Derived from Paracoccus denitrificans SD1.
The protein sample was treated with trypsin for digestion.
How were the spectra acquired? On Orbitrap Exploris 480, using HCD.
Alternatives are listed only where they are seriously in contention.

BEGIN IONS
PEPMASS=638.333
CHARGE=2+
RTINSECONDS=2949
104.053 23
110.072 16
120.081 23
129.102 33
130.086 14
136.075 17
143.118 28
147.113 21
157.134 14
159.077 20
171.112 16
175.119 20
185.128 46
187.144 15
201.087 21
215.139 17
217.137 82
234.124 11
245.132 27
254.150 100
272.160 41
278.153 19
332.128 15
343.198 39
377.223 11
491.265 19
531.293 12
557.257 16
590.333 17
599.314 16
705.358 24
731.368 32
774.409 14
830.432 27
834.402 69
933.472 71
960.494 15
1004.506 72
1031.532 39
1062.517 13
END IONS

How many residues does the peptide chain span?
The peptide has 12 residues.

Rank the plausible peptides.
GTIAVEDVNVMK
Probability correct: 0.99

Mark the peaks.
b(3)-H2O (254.150) | y(9) (1004.506) | y(8) (933.472) | y(7) (834.402) | internal-IA (185.128) | b(3) (272.160) | b(4) (343.198) | y(1)-H2O (129.102) | internal-AV-CO (143.118) | y(6) (705.358) | imm. M (104.053) | y(1) (147.113) | b(2) (159.077) | y(2) (278.153) | y(4) (491.265) | y(5) (590.333) | internal-TI (215.139) | internal-AV (171.112) | internal-TI-CO (187.144) | internal-IA-CO (157.134) | y(1)-NH3 (130.086) | y(3) (377.223)

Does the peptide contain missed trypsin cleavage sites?
None present.